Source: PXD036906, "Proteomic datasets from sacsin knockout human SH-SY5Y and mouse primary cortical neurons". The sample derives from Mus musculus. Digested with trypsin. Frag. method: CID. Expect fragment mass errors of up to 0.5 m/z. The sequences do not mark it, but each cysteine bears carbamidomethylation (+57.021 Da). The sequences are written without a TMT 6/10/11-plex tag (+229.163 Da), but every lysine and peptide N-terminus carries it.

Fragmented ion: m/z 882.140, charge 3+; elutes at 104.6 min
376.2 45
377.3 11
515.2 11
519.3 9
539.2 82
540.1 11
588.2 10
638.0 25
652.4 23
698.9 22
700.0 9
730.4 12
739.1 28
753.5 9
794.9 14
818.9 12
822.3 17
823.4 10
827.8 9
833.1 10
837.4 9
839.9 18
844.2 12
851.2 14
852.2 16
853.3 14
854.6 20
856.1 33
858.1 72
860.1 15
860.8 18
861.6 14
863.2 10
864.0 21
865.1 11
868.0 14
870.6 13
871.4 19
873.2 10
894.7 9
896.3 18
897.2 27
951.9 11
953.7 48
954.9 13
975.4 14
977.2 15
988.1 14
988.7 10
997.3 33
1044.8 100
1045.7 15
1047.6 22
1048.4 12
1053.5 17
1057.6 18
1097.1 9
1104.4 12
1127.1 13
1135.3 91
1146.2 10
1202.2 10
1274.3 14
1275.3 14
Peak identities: y1 +K (376.2), y2 +Y (539.2), y3 +L (652.4), b8 (1104.4), b10^2 +AV (638.0), b12^2 +QG (730.4), b13^2 +E (794.9), b16^2 +GFL (953.7), b17^2 +S (997.3), b18^2 +L (1053.5), b19^2 +Y (1135.3), b17-18^2 (988.1), b18-18^2 (1044.8), y1 M+1 (377.3), y2 M+1 (540.1)
Best match: SSADCLIQAVQGEGFLSLYK (probable)
Theoretical neutral mass: 2643.3984 Da; Backbone bonds with an ion: 8 of 19; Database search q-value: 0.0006; Source protein: Mitochondrial uncoupling protein 4 (Slc25a27, Q9D6D0); Protein positions: 271-290; Organism: Mus musculus; Observed mass: 2643.398 Da